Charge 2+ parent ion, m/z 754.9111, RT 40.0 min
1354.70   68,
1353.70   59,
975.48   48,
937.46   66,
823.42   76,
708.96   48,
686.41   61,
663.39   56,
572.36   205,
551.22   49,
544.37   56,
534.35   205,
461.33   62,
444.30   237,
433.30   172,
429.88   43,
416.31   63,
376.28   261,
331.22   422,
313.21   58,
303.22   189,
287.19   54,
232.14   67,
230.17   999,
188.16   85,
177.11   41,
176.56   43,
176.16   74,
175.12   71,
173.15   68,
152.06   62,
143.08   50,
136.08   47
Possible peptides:
- (+229.16)-TLQNC(+57.02)ETGK(+229.16), 0.99
Calculated monoisotopic mass: 1507.8070 Da | Error: +0.4 ppm | Bond coverage: 8 of 8 | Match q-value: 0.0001 | Organism: Mus musculus | Order not fixed by the main ion series: none
Peak labels:
1354.70   68 [?],
1353.70   59 [?],
975.48   48 [b6],
937.46   66 [y6],
823.42   76 [y5],
708.96   48 [?],
686.41   61 [b4],
663.39   56 [y4],
572.36   205 [b3],
551.22   49 [?],
544.37   56 [a3],
534.35   205 [y3],
461.33   62 [?],
444.30   237 [b2],
433.30   172 [y2],
429.88   43 [?],
416.31   63 [a2],
376.28   261 [y1],
331.22   422 [b1],
313.21   58 [?],
303.22   189 [a1],
287.19   54 [?],
232.14   67 [?],
230.17   999 [cleaved tag],
188.16   85 [?],
177.11   41 [?],
176.56   43 [?],
176.16   74 [?],
175.12   71 [?],
173.15   68 [?],
152.06   62 [?],
143.08   50 [?],
136.08   47 [?]

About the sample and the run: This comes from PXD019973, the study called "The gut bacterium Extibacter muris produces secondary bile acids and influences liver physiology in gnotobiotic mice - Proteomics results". The sample was sourced from Mus musculus. Conditions of this sample: material: liver. Proteins were proteolysed with trypsin. The experiment used Q Exactive HF as its mass spectrometer.